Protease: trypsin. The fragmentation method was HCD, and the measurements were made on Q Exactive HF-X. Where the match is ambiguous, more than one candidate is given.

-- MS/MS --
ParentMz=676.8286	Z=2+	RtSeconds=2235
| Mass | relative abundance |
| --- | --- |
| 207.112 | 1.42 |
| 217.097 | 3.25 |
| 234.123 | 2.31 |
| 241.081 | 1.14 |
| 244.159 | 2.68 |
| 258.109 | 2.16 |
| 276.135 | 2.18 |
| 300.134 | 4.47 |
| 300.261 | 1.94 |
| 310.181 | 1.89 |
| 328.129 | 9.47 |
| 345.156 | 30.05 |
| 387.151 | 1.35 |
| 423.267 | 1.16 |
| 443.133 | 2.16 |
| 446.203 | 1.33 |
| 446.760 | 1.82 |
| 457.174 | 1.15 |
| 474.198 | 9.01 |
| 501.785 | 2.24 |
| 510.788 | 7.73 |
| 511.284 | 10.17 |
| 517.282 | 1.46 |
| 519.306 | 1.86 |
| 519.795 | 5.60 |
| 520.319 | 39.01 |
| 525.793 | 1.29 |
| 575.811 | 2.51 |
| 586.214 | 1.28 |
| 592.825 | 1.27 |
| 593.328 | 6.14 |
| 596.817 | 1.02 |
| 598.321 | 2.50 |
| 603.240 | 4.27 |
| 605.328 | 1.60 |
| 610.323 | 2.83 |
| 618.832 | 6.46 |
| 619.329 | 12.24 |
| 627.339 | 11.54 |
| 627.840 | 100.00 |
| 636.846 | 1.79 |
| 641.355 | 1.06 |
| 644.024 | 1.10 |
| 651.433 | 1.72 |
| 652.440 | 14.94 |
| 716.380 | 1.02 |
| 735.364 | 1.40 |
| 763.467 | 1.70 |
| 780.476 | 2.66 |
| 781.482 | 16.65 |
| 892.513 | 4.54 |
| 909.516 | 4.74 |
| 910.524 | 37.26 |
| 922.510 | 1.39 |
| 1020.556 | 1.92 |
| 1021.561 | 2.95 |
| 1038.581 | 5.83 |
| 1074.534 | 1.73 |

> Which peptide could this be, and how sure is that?
S(ph)FQEEK(+4)PLER(+6), high

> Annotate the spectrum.
310.18 (y2 +ER(+6)); 423.27 (y3 +L); 520.32 (y4 +P); 652.44 (y5 +K(+4)); 781.48 (y6 +E); 910.52 (y7 +E); 1038.58 (y8 +Q); 519.80 (y8^2); 593.33 (y9^2 +F); 443.13 (b3 +S(ph)FQ); 763.47 (y6-18); 892.51 (y7-18); 446.76 (y7-18^2); 1021.56 (y8-17); 510.79 (y8-18^2); 511.28 (y8-17^2); 217.10 (b2-98); 345.16 (b3-98); 474.20 (b4-98); 603.24 (b5-98); 735.36 (b6-98); 1074.53 (b9-98); 627.84 (prec-98^2); 258.11 (internal QE); 276.14 (internal FQ); 387.15 (internal QEE)